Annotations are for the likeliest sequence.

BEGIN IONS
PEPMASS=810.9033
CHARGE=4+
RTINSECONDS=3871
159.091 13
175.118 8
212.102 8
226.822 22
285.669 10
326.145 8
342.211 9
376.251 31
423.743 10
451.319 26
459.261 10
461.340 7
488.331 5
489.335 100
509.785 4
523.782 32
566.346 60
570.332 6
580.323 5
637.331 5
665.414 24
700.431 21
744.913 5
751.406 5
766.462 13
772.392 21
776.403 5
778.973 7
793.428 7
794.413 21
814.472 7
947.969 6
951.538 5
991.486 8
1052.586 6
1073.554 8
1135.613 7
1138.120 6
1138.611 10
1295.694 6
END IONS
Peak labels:
451.32	y1
566.35	y2
665.41	y3
766.46	y4
951.54	y6
1052.59	y7
1295.69	y9
947.97	y14++
991.49	y15++
376.25	b1
489.34	b2
700.43	b4
814.47	b5
1073.55	b8
461.34	a2
212.10	int PN
326.15	int PNN
159.09	immonium W
Candidate sequences: {"[TMTpro]-AIPNNSN[Deamidated]GWSGQNYHGWTNATVDK[TMTpro]": "95%"}
Formula: C130[13C]14H212N36[15N]4O45; Calculated mass: 3239.5881 Da; Precursor error: -1.2 ppm; Bond coverage: 14 of 23; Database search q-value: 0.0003; Protein: ABC transporter, substrate binding protein (appA, Q6ML31); Species: Bdellovibrio bacteriovorus; Observed mass: 3239.584 Da

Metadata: Cleavage enzyme: trypsin. Instrument = Orbitrap Fusion Lumos.